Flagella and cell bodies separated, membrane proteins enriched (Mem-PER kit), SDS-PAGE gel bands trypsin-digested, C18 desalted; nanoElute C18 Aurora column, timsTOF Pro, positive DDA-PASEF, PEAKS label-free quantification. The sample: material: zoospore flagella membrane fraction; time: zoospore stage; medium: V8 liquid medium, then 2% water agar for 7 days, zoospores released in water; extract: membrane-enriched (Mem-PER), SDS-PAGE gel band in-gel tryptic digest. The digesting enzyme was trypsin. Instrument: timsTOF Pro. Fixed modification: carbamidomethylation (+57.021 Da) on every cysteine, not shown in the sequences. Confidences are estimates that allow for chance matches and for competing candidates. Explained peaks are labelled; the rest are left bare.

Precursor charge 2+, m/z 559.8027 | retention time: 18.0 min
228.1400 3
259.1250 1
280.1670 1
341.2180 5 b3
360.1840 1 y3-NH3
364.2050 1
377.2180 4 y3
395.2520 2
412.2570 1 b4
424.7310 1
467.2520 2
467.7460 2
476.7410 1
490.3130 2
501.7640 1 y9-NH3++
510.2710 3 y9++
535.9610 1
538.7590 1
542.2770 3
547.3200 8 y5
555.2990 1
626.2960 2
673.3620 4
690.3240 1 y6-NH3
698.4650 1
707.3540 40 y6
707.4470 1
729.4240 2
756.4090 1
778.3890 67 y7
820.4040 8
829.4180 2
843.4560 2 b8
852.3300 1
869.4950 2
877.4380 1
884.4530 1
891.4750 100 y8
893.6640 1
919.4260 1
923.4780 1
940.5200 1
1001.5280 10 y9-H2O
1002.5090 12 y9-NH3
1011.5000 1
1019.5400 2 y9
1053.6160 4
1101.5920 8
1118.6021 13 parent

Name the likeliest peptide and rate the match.
VQLACGLTTR
Confidence in the match: very strong, 99%
Other possibilities: none

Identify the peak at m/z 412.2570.
Ion: b4. m/z: 412.2570. Corresponds to the first 4 residues (VQLA), charge 1+.

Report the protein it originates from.
Anoctamin transmembrane domain-containing protein (L914_05838, W2JBC9), residues 227 to 236 (shared; other genes: 7).

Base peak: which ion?
The ion at m/z 891.4750 is y8, corresponding to the last 8 residues (LACGLTTR), charge 1+.